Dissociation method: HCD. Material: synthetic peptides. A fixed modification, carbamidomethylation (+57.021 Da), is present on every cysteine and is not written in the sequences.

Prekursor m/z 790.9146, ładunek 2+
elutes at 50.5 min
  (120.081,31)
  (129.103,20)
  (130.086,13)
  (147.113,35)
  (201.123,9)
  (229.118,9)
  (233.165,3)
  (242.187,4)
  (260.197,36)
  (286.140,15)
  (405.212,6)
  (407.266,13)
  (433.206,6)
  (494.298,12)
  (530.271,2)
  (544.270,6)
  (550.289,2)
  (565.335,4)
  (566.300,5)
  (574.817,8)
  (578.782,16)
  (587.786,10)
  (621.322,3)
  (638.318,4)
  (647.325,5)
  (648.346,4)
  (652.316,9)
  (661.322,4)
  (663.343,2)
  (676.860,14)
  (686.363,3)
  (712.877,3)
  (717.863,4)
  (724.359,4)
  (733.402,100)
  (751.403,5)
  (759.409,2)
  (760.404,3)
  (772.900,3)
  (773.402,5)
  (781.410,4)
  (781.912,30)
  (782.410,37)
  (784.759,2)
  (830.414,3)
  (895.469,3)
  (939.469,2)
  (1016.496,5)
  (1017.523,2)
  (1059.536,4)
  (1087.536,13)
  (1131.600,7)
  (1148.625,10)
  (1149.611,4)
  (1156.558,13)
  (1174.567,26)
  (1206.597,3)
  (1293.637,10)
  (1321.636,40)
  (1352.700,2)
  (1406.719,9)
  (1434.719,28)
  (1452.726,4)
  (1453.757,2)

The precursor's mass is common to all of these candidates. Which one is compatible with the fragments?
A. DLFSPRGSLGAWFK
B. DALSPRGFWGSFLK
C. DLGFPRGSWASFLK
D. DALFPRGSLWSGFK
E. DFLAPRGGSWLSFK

DLGFPRGSWASFLK, option C.

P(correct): 99%
Annotated peaks:
120.081 → F immonium
129.103 → y1-H2O
130.086 → y1-NH3
147.113 → y1
201.123 → a2
229.118 → b2
242.187 → y2-H2O
260.197 → y2
286.140 → b3
405.212 → a4
407.266 → y3
433.206 → b4
494.298 → y4
544.270 → b10++
565.335 → y5
566.300 → y10-NH3++
574.817 → y10++
578.782 → b11-H2O++
587.786 → b11++
648.346 → y11++
652.316 → b12-H2O++
661.322 → b12++
676.860 → y12++
686.363 → b6
717.863 → b13++
733.402 → y13++
781.912 → prec-H2O++
782.410 → prec-NH3++
830.414 → b8
895.469 → y8
1016.496 → b9
1059.536 → a10
1087.536 → b10
1131.600 → y10-NH3
1148.625 → y10
1156.558 → b11-H2O
1174.567 → b11
1293.637 → a12
1321.636 → b12
1406.719 → a13
1434.719 → b13